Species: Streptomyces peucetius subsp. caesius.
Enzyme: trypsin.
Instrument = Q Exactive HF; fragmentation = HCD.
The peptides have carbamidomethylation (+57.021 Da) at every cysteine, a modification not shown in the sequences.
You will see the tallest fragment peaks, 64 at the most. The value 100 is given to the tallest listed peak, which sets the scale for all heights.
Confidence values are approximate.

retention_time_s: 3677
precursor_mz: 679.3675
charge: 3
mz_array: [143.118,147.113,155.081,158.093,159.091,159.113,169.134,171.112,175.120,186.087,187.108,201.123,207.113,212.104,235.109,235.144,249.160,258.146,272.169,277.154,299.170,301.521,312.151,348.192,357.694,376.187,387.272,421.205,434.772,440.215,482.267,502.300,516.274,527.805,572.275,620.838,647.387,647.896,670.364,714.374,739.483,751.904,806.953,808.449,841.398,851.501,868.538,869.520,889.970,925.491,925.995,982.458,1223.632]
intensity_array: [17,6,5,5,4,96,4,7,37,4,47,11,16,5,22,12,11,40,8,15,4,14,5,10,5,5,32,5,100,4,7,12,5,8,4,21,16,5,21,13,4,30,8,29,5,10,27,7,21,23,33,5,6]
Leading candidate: SVAYLYVGEADPLRDVLR - 99%
Modified residues: none
Mass error: +3.4 ppm
Intensity explained: 77%
Bond coverage: 10 of 17
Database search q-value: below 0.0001
Observed mass: 2035.081 Da
Order not shown by the fragments: S1-V2, Y6-V7, G8-E9, A10-D11, P12-R14, V16-L17
Peak labels:
434.772: y_7++
159.113: a_2
187.108: b_2
258.146: b_3
175.120: y_1
925.995: y_16++ 13C
387.272: y_3
751.904: y_13++
808.449: y_14++
868.538: y_7
925.491: y_16++
235.109: int. AY
889.970: y_15++
620.838: y_11++
143.118: int. VA-CO
207.113: int. AY-CO
277.154: int. YL
502.300: y_4
249.160: int. YL-CO
348.192: int. AYL
527.805: y_9++
171.112: int. VA
1223.632: y_11-NH3
158.093: y_1-NH3
421.205: b_4